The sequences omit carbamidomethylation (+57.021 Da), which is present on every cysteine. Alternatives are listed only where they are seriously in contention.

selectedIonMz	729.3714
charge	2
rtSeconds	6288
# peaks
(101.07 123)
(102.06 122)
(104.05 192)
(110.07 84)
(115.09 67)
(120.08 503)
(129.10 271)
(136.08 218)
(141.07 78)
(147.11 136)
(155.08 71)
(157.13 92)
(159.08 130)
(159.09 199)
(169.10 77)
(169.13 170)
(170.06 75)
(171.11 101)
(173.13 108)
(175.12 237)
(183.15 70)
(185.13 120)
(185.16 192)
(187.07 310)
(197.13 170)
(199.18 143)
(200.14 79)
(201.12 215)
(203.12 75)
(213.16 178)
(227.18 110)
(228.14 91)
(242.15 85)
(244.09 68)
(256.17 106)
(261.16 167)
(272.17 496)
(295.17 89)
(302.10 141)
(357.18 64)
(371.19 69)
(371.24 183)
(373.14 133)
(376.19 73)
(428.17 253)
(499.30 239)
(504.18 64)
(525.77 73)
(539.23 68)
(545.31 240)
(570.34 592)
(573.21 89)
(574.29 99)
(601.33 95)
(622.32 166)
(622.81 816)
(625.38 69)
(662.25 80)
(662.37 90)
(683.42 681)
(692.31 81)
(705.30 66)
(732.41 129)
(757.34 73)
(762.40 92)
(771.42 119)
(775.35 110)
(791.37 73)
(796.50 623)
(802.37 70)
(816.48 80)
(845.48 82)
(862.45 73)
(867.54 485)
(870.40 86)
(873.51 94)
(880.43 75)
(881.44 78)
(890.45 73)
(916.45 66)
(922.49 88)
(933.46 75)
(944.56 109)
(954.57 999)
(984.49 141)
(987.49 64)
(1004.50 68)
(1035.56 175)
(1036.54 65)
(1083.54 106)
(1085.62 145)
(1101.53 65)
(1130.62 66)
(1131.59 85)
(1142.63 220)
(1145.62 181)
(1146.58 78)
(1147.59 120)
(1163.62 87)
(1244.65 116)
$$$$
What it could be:
1) ADEGMSALLAQVPR 99%
Mods: none
Molecular formula: C61H104N18O21S
Error: -4.2 ppm
Intensity explained: 40%
Cleavages seen: 12 of 13
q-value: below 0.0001
Stretches of unproven order: A1-D2
Marked peaks:
imm. Q: 101.07
imm. E: 102.06
imm. M: 104.05
a2: 159.08
y1: 175.12
b2: 187.07
y2: 272.17
internal-DEG: 302.10
y3: 371.24
b4: 373.14
y4: 499.30
b5: 504.18
y5: 570.34
b6-H2O: 573.21
b7: 662.25
y6: 683.42
y7: 796.50
y8: 867.54
b9-H2O: 870.40
y9: 954.57
y10: 1085.62
y11: 1142.63

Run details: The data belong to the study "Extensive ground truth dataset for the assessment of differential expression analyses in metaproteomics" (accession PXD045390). Proteins were subjected to digestion with trypsin. Tandem mass spectra were obtained on Orbitrap Exploris 480 by means of HCD fragmentation.